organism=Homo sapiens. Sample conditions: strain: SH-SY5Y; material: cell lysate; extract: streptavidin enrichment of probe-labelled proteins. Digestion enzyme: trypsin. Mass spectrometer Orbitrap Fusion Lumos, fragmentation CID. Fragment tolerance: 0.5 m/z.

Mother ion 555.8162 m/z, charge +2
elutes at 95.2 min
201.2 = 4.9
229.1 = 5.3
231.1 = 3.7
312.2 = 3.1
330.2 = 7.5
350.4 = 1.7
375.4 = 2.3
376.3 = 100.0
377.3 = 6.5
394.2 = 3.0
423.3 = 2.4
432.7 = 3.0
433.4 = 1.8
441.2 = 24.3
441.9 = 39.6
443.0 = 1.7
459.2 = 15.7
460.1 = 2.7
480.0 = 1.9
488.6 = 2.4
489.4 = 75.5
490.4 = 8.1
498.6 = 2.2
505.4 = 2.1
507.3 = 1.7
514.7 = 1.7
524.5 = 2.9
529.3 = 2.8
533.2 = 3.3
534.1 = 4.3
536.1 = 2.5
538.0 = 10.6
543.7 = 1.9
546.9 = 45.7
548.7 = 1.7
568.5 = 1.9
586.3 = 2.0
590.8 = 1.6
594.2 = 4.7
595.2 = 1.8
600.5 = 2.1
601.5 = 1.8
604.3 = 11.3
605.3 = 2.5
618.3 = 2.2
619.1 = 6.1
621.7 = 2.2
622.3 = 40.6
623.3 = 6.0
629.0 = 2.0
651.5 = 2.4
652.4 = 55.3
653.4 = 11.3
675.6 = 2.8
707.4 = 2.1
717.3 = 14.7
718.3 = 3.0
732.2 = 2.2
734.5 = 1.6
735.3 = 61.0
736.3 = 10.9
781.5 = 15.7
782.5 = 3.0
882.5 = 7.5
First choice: DLTEYLK[TMT6plex]
Confidence: very high
Modifications: a TMT 6/10/11-plex tag on K7 | Calculated monoisotopic mass: 1109.6171 Da | Backbone bonds with an ion: 5 of 6 | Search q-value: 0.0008 | Neutral mass: 1109.618 Da
Matched peaks: 376.3 (y1), 489.4 (y2), 652.4 (y3), 781.5 (y4), 882.5 (y5), 441.9 (y5 2+), 229.1 (b2), 330.2 (b3), 459.2 (b4), 622.3 (b5), 735.3 (b6), 312.2 (b3-H2O), 441.2 (b4-H2O), 604.3 (b5-H2O), 717.3 (b6-H2O), 201.2 (a2), 707.4 (a6), 546.9 (precursor-H2O 2+), 377.3 (y1 isotope), 460.1 (b4 isotope), 490.4 (y2 isotope), 605.3 (b5-H2O isotope), 623.3 (b5 isotope), 653.4 (y3 isotope), 718.3 (b6-H2O isotope), 736.3 (b6 isotope), 782.5 (y4 isotope)